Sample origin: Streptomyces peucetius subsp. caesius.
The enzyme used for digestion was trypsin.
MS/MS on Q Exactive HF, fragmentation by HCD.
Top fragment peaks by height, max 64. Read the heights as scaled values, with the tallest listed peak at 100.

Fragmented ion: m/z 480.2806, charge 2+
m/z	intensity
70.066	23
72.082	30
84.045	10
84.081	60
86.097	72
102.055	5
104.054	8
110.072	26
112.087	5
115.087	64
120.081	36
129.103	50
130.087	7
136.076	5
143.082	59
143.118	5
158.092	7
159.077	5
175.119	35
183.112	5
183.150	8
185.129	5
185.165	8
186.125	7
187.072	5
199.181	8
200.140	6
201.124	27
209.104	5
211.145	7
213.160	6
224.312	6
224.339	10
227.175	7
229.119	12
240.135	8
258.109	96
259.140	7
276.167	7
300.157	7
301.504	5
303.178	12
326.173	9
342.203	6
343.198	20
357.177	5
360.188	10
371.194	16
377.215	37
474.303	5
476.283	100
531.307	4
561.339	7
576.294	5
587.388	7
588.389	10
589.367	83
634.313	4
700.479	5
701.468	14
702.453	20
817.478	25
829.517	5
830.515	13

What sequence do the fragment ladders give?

At charge 2+, a precursor m/z of 480.2806 gives a neutral mass of 958.547 Da.

From the C-terminus, the y series, with water plus one proton (19.018) as its origin:
y1 175.119: +156.101 = R
y2 276.167: +101.048 = T
y3 377.215: +101.048 = T
y4 476.283: +99.068 = V
y5 589.367: +113.084 = L/I
y6 702.453: +113.086 = L/I
y7 817.478: +115.025 = D
Beyond the last y ion, up to the whole peptide (MH+): 142.08 = a gap consistent with A + A

Reading from the N-terminal end, the b series starts at a proton (1.007):
b2 143.082: +142.075 = a gap consistent with A + A
b3 258.109: +115.027 = D
b4 371.194: +113.085 = L/I

Combined: [142.075 Da]DLLVTTR. These steps give only the mass of each gap. Leu and Ile weigh the same, so both are written L.

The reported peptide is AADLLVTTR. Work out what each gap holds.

142.075: AA, 142.074 by calculation
Peptide mass: 958.545 Da (calculated).

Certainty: 0.99
Annotated peaks:
- y4, 476.28
- b3, 258.11
- y5, 589.37
- imm. L/I, 86.10
- a2, 115.09
- b2, 143.08
- y3, 377.22
- y1, 175.12
- imm. V, 72.08
- internal-VT, 201.12
- y7, 817.48
- y6, 702.45
- a4, 343.20
- b4, 371.19
- internal-DL, 229.12
- y3-NH3, 360.19
- internal-LV-CO, 185.17
- internal-LL-CO, 199.18
- internal-ADL, 300.16
- y1-NH3, 158.09
- y2, 276.17
- internal-LL, 227.18
- y2-NH3, 259.14
- internal-DLL, 342.20
- internal-LV, 213.16
- imm. R-NH3, 112.09
- internal-AD, 187.07
- internal-VT-H2O, 183.11
- internal-AD-CO, 159.08